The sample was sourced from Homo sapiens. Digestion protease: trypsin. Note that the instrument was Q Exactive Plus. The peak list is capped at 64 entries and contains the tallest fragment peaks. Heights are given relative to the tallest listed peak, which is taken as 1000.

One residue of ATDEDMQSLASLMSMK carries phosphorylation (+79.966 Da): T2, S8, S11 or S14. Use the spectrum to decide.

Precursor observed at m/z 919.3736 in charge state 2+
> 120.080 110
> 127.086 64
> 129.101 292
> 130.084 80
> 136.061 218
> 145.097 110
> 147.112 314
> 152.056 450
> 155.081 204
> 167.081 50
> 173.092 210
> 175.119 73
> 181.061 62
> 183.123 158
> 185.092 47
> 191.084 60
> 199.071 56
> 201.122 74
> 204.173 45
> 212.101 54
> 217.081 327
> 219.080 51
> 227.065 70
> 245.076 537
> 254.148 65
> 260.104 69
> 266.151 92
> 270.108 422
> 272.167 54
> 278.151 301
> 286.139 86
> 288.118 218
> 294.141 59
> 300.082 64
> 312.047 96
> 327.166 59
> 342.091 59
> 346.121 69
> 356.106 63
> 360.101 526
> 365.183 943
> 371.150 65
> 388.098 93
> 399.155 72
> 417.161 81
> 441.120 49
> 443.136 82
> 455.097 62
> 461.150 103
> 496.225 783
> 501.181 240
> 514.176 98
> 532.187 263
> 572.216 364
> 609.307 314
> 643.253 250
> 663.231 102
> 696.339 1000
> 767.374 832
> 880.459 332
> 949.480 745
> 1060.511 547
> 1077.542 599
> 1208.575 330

Modified at S8: ATDEDMQS[Phospho]LASLMSMK. S8 accounts for y6 at 696.339, y7 at 767.374 and y8 at 880.459, which S11 cannot do. Ion evidence (b2 at 173.092, b3 at 288.118 and b5 at 532.187) fits S8, not T2. Agreement with y3 at 365.183, y6 at 696.339 and y7 at 767.374 is found for S8 but not for S14.

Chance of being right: 99%
Labelled peaks: 147.112 (y1), 278.151 (y2), 365.183 (y3), 496.225 (y4), 609.307 (y5), 696.339 (y6), 767.374 (y7), 880.459 (y8), 173.092 (b2), 288.118 (b3), 417.161 (b4), 532.187 (b5), 663.231 (b6), 129.101 (y1-18), 130.084 (y1-17), 949.480 (y9-98), 1077.542 (y10-98), 1208.575 (y11-98), 155.081 (b2-18), 270.108 (b3-18), 399.155 (b4-18), 514.176 (b5-18), 145.097 (a2), 191.084 (int MS-28), 199.071 (int TD-18), 201.122 (int SL), 217.081 (int TD), 219.080 (int MS), 227.065 (int DE-18), 245.076 (int DE), 260.104 (int MQ), 342.091 (int DED-18), 346.121 (int TDE), 360.101 (int DED), 461.150 (int TDED)